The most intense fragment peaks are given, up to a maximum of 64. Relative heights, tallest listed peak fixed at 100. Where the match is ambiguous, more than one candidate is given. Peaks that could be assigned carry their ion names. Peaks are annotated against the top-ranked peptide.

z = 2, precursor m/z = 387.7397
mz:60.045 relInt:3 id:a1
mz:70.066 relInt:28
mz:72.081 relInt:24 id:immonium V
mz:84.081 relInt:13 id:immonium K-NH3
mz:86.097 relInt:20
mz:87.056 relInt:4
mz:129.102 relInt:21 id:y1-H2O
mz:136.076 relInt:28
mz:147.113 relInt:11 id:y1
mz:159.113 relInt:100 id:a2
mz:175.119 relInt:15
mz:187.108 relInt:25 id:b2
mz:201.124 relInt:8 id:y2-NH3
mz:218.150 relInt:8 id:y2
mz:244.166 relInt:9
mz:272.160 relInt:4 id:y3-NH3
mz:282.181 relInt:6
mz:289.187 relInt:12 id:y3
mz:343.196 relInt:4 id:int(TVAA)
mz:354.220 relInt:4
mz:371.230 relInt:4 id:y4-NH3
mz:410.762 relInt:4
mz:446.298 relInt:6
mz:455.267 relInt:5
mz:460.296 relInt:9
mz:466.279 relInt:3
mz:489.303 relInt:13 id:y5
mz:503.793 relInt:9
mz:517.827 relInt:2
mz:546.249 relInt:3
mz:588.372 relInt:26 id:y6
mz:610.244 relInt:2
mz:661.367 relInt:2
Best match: SVVTVAAK [confident]
Modified residues: none | Elemental formula: C34H63N9O11 | Mass error: +0.2 ppm | Intensity explained: 63% | Bond coverage: 5 of 7 | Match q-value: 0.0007 | Measured neutral mass: 773.465 Da

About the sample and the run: In terms of species, the sample is from Mus musculus. Sample conditions: material: nuclear extract; extract: GFP-trap immunoprecipitate. The digest was prepared with trypsin. Mass spectrometer Q Exactive HF-X, fragmentation HCD.